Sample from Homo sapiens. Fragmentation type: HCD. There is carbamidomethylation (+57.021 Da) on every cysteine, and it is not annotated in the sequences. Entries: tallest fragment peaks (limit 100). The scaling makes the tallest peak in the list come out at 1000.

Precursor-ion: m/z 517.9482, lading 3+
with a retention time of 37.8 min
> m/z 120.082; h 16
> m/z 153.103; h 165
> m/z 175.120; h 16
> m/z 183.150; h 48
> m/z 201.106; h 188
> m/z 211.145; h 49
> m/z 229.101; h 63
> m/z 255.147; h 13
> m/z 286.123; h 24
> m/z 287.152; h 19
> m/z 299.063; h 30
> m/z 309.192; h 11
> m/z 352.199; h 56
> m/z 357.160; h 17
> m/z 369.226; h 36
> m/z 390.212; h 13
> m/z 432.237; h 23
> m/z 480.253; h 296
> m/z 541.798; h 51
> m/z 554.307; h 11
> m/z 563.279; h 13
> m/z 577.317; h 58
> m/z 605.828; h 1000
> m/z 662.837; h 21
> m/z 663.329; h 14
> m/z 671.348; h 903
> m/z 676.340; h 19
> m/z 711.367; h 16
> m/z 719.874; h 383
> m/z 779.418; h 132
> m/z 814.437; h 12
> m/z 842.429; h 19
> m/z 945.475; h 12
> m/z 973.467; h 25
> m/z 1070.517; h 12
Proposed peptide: IPMGAFRPGAGQPPR
Assignment confidence: 0.99
Molecular formula: C69H110N22O17S
Calculated mass: 1550.8140 Da
Precursor error: +5.6 ppm
Bond coverage: 9 of 14
Species: Homo sapiens
Observed mass: 1550.823 Da
Residues whose order the peaks leave open: F6-R7, P8-A10, G11-Q12
What each peak is: 120.082 -> Imm-F, 175.120 -> y1, 183.150 -> a2, 201.106 -> internal PM-CO, 211.145 -> b2, 229.101 -> internal PM, 255.147 -> y2-NH3, 286.123 -> internal PMG, 352.199 -> y3-NH3, 357.160 -> internal PMGA, 369.226 -> y3, 390.212 -> y8^2+, 432.237 -> internal GAFR, 480.253 -> y14^3+, 541.798 -> y10^2+, 554.307 -> y5, 577.317 -> y11^2+, 605.828 -> y12^2+, 662.837 -> y13-NH3^2+, 671.348 -> y13^2+, 711.367 -> y14-NH3^2+, 719.874 -> y14^2+, 779.418 -> y8